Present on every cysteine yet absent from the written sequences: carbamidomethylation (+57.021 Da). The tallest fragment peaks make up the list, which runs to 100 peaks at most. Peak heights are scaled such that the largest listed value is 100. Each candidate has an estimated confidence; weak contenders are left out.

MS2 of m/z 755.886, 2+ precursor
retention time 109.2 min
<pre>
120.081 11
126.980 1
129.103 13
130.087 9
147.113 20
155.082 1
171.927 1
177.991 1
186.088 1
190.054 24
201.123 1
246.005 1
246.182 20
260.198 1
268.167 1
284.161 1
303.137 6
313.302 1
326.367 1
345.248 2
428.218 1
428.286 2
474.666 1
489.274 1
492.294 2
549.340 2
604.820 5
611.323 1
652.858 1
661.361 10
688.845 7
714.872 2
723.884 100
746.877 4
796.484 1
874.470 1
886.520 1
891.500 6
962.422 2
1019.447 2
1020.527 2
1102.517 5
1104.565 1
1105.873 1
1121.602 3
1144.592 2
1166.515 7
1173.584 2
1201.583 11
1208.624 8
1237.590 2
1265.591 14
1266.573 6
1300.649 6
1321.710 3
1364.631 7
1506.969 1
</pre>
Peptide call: [Acetyl]-M[Oxidation]LSTEGREGFVVK
Reliability: 0.99
Mods: acetylation on the N-terminus and oxidation on M1; Molecular formula: C65H107N17O22S; Backbone bonds with an ion: 9 of 12; Protein: Heterogeneous nuclear ribonucleoprotein H2 (HNRNPH2, P55795); Protein's organism: Homo sapiens
Fragment assignments: 723.88 precursor-CH4SO 2+, 190.05 b1, 246.18 y2, 147.11 y1, 1265.59 b11, 129.10 y1-H2O, 120.08 F immonium, 1201.58 b11-CH4SO, 661.36 y12 2+, 130.09 y1-NH3, 1208.62 y11, 1166.52 b10, 891.50 y8, 303.14 b2, 1300.65 b12-CH4SO, 1102.52 b10-CH4SO, 604.82 y11 2+, 746.88 precursor-H2O 2+, 1321.71 y12, 1121.60 y10, 1237.59 a11, 345.25 y3, 549.34 y5, 962.42 b8, 1019.45 b9, 1104.57 y10-NH3, 874.47 y8-NH3, 201.12 int(LS)

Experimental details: The biological source of the sample is Homo sapiens. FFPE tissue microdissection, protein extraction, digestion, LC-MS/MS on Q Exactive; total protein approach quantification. Experimental condition: material: colorectal tissue, microdissected cells (FFPE); clinical group: cancer. The proteins had been digested by trypsin. How were the ions fragmented? By HCD.